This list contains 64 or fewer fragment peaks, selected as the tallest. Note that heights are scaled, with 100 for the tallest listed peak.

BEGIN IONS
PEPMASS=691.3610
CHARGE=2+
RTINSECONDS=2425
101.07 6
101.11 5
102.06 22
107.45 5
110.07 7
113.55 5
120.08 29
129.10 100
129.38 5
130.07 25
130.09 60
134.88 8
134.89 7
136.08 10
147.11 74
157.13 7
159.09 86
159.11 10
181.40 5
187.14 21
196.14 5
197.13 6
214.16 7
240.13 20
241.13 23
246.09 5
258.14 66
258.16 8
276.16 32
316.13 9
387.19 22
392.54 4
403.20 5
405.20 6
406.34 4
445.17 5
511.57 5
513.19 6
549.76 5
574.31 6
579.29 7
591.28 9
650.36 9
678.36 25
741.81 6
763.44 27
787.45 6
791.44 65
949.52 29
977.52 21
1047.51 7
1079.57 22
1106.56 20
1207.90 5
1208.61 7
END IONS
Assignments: 147.11: y1 +K; 276.16: y2 +E; 405.20: y3 +E; 591.28: y4 +W; 258.16: b2 +TR; 579.29: b5 +FSS; 678.36: b6 +V; 791.44: b7 +L; 977.52: b8 +W; 1106.56: b9 +E; 129.10: y1-H2O; 130.09: y1-NH3; 258.14: y2-H2O; 387.19: y3-H2O; 241.13: b2-NH3; 650.36: a6; 763.44: a7; 316.13: internal WE; 445.17: internal WEE; 101.11: imm K; 102.06: imm E; 120.08: imm F; 159.09: imm W
Top candidate: TRFSSVLWEEK
How sure: almost certain, 99%
Competing matches: none close
Modified residues: none; Formula: C63H96N16O19; Theoretical neutral mass: 1380.7038 Da; Intensity explained: 72%; Cleavages seen: 7 of 10; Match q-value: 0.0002; Precursor neutral mass: 1380.707 Da; Stretches of unproven order: T1-R2, F3-S5

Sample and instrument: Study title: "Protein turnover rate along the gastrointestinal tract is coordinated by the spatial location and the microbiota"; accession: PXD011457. Sample from Mus musculus. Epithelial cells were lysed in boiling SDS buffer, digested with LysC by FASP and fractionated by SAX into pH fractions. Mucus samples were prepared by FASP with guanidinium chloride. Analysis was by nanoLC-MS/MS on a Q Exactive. Conditions of this sample: treatment: germ-free. Ions fragmented via HCD.